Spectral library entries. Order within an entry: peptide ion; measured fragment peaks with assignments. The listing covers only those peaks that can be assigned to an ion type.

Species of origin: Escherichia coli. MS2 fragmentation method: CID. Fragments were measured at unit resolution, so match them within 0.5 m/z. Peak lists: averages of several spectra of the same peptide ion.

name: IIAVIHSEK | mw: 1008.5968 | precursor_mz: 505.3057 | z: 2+
mass/charge;abundance;Ion
199.20;17;a2
227.20;12;b2
298.30;8;b3
363.30;7;y3
369.40;4;a4
392.40;18;y7(2+)
397.30;5;b4
448.90;15;y8(2+)
482.30;2;y4-H2O
613.30;28;y5
614.30;7;y5+i
647.40;5;b6
648.50;2;b6+i
712.40;16;y6
713.40;4;y6+i
765.50;4;y7-H2O
783.50;100;y7
784.50;34;y7+i
896.60;4;y8
897.60;2;y8+i
Match confidence: 99%

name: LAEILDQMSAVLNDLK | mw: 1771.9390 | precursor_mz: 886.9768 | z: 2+
mass/charge;abundance;Ion
375.10;21;y3
427.00;12;b4
489.20;59;y4
490.20;17;y4+i
512.10;15;a5
522.20;28;b5-H2O
540.20;17;b5
602.30;100;y5
655.20;14;b6
701.30;52;y6
702.30;21;y6+i
765.30;15;b7-H2O
772.30;30;y7
773.30;13;y7+i
783.30;21;b7
859.30;50;y8
860.30;29;y8+i
914.20;27;b8
915.30;15;b8+i
990.30;22;y9
991.40;18;y9+i
1001.20;20;b9
1002.20;14;b9+i
1054.30;20;b10-H2O
1072.30;28;b10
1171.30;65;b11
1233.30;34;y11
1234.30;29;y11+i
1284.30;42;b12
1285.30;29;b12+i
1346.60;18;y12
1347.60;13;y12+i
1398.40;12;b13
1399.30;11;b13+i
Match confidence: 99%

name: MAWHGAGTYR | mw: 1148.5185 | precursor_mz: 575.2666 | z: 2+
mass/charge;abundance;Ion
338.30;3;y2
381.40;35;y7(2+)
389.10;4;b3
474.20;31;y8(2+)
496.20;10;y4
497.40;3;y4+i
498.30;10;a4
509.60;9;y9(2+)
526.20;12;b4
527.30;4;b4+i
567.40;13;y5
624.30;100;y6
625.40;31;y6+i
654.30;5;b6
655.30;2;b6+i
761.50;56;y7
762.40;20;y7+i
1018.50;2;y9
Match confidence: 99%